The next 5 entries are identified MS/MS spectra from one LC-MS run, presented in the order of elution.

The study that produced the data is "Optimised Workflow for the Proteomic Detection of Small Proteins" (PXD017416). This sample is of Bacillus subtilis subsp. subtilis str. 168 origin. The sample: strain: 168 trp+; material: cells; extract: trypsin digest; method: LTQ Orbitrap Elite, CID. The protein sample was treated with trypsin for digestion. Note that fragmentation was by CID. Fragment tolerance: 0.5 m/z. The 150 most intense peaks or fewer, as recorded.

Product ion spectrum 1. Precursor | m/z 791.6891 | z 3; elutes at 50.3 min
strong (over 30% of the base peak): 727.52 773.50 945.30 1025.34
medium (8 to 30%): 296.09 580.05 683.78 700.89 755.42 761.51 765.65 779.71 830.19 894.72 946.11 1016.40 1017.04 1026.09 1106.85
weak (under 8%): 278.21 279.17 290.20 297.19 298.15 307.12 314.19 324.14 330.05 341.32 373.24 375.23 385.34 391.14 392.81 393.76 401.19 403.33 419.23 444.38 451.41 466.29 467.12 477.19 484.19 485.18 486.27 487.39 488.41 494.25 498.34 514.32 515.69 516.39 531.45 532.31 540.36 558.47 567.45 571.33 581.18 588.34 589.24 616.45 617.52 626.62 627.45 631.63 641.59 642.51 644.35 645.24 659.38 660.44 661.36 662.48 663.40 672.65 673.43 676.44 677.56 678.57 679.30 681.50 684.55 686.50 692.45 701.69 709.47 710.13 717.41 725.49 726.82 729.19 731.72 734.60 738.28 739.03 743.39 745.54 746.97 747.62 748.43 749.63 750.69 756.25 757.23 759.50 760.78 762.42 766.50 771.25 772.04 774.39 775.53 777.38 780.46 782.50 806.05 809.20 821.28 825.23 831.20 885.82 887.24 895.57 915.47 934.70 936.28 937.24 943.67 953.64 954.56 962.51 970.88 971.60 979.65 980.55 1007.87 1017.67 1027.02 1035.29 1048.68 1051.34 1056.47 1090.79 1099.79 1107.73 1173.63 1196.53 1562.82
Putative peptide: C(+57.02)YC(+57.02)TEEELEKEREEQIAR isolated at M+1, probability 99%
Theoretical neutral mass: 2371.0420 Da
Fragment annotation:
a2: 296.09
b2: 324.14
y6^2: 373.24
y7^2: 451.41
b3: 484.19
b3+i: 485.18
y4: 487.39
y9^2: 580.05
y10^2: 644.35
y16^3: 683.78
y11^2: 700.89
y12^2: 765.65
y13^2: 830.19
y14^2: 894.72
y15^2: 945.30
y16-18^2 or y16-17^2: 1016.40
y16^2: 1025.34
y17^2: 1106.85

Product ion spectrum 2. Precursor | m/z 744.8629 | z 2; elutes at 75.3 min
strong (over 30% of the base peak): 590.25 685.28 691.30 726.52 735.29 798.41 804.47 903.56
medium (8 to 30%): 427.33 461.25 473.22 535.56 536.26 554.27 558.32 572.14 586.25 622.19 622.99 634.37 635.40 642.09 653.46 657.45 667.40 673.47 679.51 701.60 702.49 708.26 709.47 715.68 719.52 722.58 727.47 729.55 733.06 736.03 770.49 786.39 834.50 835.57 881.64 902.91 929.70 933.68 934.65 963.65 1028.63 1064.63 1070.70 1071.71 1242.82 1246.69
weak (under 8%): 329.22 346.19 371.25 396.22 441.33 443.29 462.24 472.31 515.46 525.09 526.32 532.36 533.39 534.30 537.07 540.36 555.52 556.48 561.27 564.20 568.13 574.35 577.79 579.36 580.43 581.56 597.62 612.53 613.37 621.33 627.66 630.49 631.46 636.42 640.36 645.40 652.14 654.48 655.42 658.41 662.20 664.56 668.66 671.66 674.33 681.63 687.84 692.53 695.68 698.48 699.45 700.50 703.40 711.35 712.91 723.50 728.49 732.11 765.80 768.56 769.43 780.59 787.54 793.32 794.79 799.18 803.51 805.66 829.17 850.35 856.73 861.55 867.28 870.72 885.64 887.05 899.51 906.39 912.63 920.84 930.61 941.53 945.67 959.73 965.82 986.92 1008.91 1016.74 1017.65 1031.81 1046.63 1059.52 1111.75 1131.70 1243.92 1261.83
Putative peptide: IEDDIVITEN(+0.98)GNR, probability 95%
Theoretical neutral mass: 1487.7104 Da | Error: +0.6 ppm
Fragment annotation:
y4: 461.25
y4+i: 462.24
b4: 473.22
a5: 558.32
b5: 586.25
y5: 590.25
b6-18: 667.40
b6: 685.28
y6: 691.30
parent-18^2: 736.03
y7-18: 786.39
b7: 798.41
y7: 804.47
y7+i: 805.66
b8-18: 881.64
b8: 899.51
y8: 903.56
b9: 1028.63
y11: 1246.69

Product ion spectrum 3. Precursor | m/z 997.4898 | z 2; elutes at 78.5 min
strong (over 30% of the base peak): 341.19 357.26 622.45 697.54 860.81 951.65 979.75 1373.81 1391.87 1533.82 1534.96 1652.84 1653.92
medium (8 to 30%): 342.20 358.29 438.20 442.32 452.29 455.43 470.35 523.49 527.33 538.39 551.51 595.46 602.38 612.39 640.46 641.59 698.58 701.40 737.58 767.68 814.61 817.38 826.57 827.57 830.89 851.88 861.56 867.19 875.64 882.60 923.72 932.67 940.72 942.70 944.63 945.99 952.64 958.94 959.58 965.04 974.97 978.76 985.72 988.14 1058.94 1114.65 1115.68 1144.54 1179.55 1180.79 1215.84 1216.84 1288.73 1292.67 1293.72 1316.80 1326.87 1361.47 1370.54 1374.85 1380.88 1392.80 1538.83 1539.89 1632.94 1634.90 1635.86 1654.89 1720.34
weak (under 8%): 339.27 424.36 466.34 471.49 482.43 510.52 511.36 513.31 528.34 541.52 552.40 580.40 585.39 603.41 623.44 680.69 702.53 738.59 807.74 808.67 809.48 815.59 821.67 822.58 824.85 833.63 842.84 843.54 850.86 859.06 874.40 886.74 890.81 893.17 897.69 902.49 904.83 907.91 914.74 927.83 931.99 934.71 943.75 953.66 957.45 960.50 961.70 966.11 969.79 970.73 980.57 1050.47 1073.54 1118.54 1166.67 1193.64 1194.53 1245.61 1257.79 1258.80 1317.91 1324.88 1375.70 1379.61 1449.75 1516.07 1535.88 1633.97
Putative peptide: IC(+57.02)SVC(+57.02)GTTYHLVFNPPK isolated at M+1, probability 99%
Theoretical neutral mass: 1991.9597 Da
Fragment annotation:
y3: 341.19
b4-18: 442.32
y4: 455.43
y5-17: 585.39
y5: 602.38
y5+i: 603.41
y6: 701.40
y6+i: 702.53
y13^2: 767.68
y7: 814.61
y7+i: 815.59
y15^2: 860.81
b15^2: 875.64
y16^2: 940.72
y8: 951.65
y8+i: 952.64
parent-18^2: 988.14
y9: 1114.65
y9+i: 1115.68
b10: 1179.55
y10: 1215.84
y10+i: 1216.84
b11: 1292.67
b11+i: 1293.72
y11: 1316.80
y11+i: 1317.91
y12: 1373.81
y12+i: 1374.85
b12: 1391.87
b12+i: 1392.80
y13: 1533.82
y13+i: 1534.96
b13: 1538.83
b13+i: 1539.89
y14: 1632.94
y14+i: 1633.97
b14-18: 1634.90
b14: 1652.84
b14+i: 1653.92

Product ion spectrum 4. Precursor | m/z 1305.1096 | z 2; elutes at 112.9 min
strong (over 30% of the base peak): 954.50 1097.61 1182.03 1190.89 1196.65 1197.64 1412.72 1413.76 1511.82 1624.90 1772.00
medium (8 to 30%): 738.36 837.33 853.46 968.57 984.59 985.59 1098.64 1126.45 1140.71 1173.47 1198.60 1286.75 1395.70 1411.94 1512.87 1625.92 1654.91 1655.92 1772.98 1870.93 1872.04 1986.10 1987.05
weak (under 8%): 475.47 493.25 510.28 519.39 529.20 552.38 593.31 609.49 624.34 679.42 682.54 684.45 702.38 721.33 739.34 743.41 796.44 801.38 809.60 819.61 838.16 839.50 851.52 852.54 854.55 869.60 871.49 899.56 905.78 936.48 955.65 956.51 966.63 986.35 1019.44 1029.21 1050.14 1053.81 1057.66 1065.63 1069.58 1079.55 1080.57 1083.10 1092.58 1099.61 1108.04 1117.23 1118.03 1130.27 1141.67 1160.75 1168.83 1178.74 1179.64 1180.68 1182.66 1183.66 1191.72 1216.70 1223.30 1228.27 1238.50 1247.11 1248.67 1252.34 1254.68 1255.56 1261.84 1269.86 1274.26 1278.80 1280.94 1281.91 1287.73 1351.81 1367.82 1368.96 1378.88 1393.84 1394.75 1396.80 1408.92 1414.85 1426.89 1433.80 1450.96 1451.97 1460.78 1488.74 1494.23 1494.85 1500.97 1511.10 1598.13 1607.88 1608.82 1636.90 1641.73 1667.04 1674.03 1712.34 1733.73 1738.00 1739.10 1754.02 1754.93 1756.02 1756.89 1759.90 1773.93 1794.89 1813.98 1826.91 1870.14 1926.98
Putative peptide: IDEHGADVFLVNTGWTGGGYGTGER isolated at M+1, probability 99%
Theoretical neutral mass: 2607.1990 Da
Fragment annotation:
y5: 519.39
b5: 552.38
y6: 682.54
b7: 738.36
y8: 796.44
b8: 837.33
b8+i: 838.16
y9: 853.46
y9+i: 854.55
y10-18: 936.48
y10: 954.50
y10+i: 955.65
a9: 956.51
b9: 984.59
b9+i: 985.59
a10: 1069.58
b10-18: 1079.55
b10: 1097.61
b10+i: 1098.64
y22^2: 1126.45
y11: 1140.71
y11+i: 1141.67
b11-18: 1178.74
y23^2: 1190.89
b11: 1196.65
y12: 1197.64
y12+i: 1198.60
b13-18: 1393.84
y14-17: 1395.70
y14-17+i: 1396.80
b13: 1411.94
y14: 1412.72
y14+i: 1413.76
y15: 1511.82
y15+i: 1512.87
y16: 1624.90
y16+i: 1625.92
b15-18: 1636.90
b15: 1654.91
b15+i: 1655.92
b16-18: 1738.00
b16-18+i: 1739.10
b16: 1756.02
b16+i: 1756.89
y17: 1772.00
y17+i: 1772.98
b17-18: 1794.89
y18: 1870.93
y18+i: 1872.04
b19: 1926.98
y19: 1986.10
y19+i: 1987.05

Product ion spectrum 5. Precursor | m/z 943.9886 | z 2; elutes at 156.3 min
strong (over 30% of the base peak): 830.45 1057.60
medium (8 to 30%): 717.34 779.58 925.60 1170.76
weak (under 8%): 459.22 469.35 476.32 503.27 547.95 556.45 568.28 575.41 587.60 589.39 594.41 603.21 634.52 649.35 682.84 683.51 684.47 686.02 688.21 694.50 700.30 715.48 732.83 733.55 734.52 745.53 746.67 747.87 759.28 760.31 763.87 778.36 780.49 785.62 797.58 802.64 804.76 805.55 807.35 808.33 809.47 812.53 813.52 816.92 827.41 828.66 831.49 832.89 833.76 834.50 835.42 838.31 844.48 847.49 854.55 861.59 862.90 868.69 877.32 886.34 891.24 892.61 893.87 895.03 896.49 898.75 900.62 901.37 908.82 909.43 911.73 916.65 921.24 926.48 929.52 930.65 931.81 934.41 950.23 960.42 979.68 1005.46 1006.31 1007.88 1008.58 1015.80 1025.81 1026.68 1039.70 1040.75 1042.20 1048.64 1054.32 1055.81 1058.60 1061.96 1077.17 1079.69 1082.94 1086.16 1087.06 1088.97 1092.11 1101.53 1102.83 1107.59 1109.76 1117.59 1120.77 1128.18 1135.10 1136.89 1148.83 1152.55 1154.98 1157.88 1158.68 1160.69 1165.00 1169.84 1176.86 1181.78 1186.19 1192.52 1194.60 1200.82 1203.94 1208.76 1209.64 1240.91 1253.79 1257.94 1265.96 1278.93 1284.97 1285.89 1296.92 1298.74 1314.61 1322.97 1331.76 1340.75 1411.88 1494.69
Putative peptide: AAADFLQIPLYQYLGGF, probability 90%
Theoretical neutral mass: 1885.9614 Da | Error: +0.6 ppm
Fragment annotation:
b5: 476.32
y5: 556.45
b6: 589.39
y6: 684.47
b7: 717.34
b8-18: 812.53
b8: 830.45
b8+i: 831.49
y7: 847.49
y9: 1057.60
y9+i: 1058.60
y10: 1170.76
y11: 1298.74
b12: 1331.76
y12: 1411.88